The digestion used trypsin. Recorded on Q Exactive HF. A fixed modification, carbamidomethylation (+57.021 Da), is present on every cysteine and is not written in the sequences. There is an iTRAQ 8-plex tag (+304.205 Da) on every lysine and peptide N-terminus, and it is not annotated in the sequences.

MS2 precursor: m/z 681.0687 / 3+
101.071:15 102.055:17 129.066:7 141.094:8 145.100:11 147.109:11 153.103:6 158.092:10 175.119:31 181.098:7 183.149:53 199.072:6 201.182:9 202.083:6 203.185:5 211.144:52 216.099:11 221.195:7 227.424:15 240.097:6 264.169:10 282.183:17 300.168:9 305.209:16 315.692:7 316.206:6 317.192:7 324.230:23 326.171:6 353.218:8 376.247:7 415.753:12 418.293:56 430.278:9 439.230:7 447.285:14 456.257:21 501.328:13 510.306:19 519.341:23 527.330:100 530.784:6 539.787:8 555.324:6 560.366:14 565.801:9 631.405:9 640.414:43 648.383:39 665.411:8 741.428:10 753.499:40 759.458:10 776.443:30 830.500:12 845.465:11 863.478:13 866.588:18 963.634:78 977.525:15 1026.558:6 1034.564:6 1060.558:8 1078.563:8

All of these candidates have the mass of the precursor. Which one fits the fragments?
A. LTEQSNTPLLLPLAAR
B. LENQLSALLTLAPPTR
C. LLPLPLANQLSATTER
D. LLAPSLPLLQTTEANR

The answer is A, LTEQSNTPLLLPLAAR.

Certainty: secure, 99%
Ion assignments:
ion	m/z
y(5)	527.330
y(9)	963.634
b(1)	418.293
int PL-CO	183.149
int PL	211.144
y(6)	640.414
y(7)	753.499
b(3)	648.383
y(1)	175.119
b(4)	776.443
int PLL	324.230
b(2)	519.341
y(5)-NH3	510.306
y(8)	866.588
imm(E)	102.055
int PLA	282.183
imm(Q)	101.071
b(6)	977.525
b(5)	863.478
b(2)-H2O	501.328
b(5)-H2O	845.465
int QS	216.099
y(5)++	264.169
y(1)-NH3	158.092
y(3)-NH3	300.168
y(4)	430.278
b(7)-H2O	1060.558
b(7)	1078.563
int PLAA	353.218
y(3)	317.192
int SN	202.083